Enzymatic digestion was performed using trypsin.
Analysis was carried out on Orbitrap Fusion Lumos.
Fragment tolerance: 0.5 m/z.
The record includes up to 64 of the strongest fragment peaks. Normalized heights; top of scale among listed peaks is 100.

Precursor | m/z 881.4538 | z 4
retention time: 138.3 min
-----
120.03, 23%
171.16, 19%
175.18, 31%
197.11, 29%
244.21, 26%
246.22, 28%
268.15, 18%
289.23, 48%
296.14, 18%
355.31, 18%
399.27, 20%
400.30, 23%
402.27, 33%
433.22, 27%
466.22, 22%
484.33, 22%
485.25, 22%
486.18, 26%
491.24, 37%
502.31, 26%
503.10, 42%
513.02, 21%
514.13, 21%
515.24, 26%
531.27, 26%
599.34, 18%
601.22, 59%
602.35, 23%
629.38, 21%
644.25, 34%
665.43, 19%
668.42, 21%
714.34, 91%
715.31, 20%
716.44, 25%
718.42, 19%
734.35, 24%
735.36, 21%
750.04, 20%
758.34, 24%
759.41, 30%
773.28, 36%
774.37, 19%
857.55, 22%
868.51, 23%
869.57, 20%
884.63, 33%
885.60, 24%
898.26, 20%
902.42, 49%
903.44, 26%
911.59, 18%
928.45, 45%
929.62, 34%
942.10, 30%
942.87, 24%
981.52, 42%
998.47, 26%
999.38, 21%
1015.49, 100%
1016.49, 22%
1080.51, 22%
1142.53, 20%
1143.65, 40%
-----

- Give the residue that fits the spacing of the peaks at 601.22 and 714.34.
  gap=113.12; residue=leucine or isoleucine (L/I); residue mass=113.08

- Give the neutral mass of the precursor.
  3521.786 Da [(m/z − 1.00728) × 4].

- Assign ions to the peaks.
  175.18 y1, 289.23 y2, 402.27 y3, 515.24 y4, 644.25 y5, 773.28 y6, 902.42 y7, 1015.49 y8, 486.18 b4, 601.22 b5, 714.34 b6, 868.51 b8, 981.52 b9, 491.24 b9++, 1080.51 b10, 750.04 b14++, 942.10 b18++, 998.47 b19++ or y8-NH3, 602.35 b5 M+1, 715.31 b6 M+1, 774.37 y6 M+1, 903.44 y7 M+1, 1016.49 y8 M+1

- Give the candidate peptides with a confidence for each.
  VRDDDIPGLVM[Oxidation]DGVVDLGIIGENVLEEELLNR
Confidence in the match: 99%

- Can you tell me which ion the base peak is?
  The peak at m/z 1015.49 is y8: the last 8 residues (LEEELLNR), charge 1+.